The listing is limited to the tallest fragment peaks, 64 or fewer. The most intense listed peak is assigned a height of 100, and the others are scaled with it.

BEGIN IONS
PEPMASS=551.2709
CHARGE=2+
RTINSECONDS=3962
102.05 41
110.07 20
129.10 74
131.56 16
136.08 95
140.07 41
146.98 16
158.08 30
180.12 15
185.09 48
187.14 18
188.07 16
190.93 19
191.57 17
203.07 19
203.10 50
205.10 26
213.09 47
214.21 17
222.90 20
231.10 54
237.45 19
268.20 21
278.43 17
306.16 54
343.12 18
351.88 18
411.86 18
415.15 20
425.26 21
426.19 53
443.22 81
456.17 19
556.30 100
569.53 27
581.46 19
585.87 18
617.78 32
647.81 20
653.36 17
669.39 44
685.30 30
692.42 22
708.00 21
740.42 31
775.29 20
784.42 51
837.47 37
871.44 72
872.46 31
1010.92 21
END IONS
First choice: ETSDILHRM (prob. 0.99)
Theoretical neutral mass: 1100.5284 Da
Precursor mass error: -1.1 ppm
Bonds covered: 6 of 8
Protein's organism: Homo sapiens
Peak identities:
* 556.30 = y4+
* 443.22 = y3+
* 871.44 = y7+
* 306.16 = y2+
* 231.10 = b2+
* 426.19 = y3-NH3+
* 784.42 = y6+
* 203.10 = a2+
* 213.09 = b2-H2O+
* 669.39 = y5+
* 102.05 = a1+
* 415.15 = b4-H2O+
* 110.07 = immonium H
* 203.07 = int(SD)

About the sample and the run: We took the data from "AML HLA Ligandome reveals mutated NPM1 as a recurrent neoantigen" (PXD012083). Sample source (organism): Homo sapiens. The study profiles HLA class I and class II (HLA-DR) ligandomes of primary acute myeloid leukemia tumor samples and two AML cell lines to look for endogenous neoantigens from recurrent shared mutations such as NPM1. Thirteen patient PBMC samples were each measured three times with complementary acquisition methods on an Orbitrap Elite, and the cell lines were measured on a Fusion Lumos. Sample preparation did not include digestion with a protease. These are HCD spectra.